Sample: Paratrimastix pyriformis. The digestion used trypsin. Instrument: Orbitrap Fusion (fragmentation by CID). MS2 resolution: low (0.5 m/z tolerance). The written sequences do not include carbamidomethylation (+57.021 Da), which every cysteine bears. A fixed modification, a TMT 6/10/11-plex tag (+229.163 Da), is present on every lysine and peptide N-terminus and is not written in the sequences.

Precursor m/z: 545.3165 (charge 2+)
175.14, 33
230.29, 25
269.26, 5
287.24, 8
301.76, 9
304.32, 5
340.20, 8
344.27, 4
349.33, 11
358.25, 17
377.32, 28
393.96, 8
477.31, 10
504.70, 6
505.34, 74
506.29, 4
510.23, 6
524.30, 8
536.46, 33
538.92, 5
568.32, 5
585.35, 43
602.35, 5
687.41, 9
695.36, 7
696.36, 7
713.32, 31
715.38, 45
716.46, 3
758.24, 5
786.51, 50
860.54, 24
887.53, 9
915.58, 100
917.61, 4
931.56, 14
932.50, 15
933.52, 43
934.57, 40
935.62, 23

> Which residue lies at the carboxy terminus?
R, that is, arginine.

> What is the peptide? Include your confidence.
FQPLAER
How sure: 99%

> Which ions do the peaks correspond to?
175.14 (y1 +R), 304.32 (y2 +E), 585.35 (y5 +PLA), 713.32 (y6 +Q), 377.32 (b1 +F), 505.34 (b2 +Q), 602.35 (b3 +P), 715.38 (b4 +L), 786.51 (b5 +A), 915.58 (b6 +E), 287.24 (y2-NH3), 358.25 (y3-NH3), 568.32 (y5-NH3), 695.36 (y6-H2O), 349.33 (a1), 477.31 (a2), 687.41 (a4), 887.53 (a6), 536.46 (precursor-H2O++), 506.29 (b2 iso1), 716.46 (b4 iso1)

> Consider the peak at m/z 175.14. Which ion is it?
m/z 175.14 is due to y1, that is, the last residue (R), charge 1+.

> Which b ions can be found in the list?
b1, b2, b3, b4, b5 and b6.